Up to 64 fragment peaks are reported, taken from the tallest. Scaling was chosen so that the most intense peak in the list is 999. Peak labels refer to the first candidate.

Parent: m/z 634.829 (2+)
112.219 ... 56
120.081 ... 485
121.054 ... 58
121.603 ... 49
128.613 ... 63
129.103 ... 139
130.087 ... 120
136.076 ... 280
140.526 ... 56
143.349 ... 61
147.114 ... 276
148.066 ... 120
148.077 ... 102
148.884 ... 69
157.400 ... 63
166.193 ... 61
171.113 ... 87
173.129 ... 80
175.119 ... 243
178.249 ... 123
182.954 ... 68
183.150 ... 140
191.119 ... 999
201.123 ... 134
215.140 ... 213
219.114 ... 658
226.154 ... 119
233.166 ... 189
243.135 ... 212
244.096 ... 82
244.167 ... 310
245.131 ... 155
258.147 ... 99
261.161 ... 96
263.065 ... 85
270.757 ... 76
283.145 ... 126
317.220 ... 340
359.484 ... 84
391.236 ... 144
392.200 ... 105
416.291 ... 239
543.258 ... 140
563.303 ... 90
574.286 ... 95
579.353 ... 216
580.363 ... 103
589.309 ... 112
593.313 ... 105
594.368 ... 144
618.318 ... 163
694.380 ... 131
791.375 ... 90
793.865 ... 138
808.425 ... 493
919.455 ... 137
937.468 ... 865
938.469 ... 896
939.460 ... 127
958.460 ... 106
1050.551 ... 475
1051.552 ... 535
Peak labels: {"147.114": "y1 +K", "317.220": "y3 +GI", "416.291": "y4 +V", "579.353": "y5 +Y", "694.380": "y6 +D", "808.425": "y7 +N", "937.468": "y8 +E", "1050.551": "y9 +I", "219.114": "b2 +AF", "129.103": "y1-H2O", "130.087": "y1-NH3", "919.455": "y8-H2O", "191.119": "a2", "171.113": "int GI", "215.140": "int IE-CO", "233.166": "int FI-CO", "243.135": "int IE", "244.096": "int EN", "261.161": "int FI", "120.081": "immonium F", "136.076": "immonium Y", "938.469": "y8 13C", "1051.552": "y9 13C"}
Best match: AFIENDYVGIK (confidence 99%)
Calculated mass: 1267.6449 Da
Matched intensity: 66%
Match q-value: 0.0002
Protein's organism: Caenorhabditis elegans
Observed mass: 1267.643 Da

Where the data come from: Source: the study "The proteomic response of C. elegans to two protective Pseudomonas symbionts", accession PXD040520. The sample was obtained from Caenorhabditis elegans. Recorded for this sample: material: whole body; genotype: wild type; treatment: Pseudomonas lurida MYb11; time: 12 h post L4 (young adult); medium: peptone-free medium plates. The enzyme used for digestion was trypsin. Note that the data were acquired on Orbitrap Fusion Lumos with HCD fragmentation.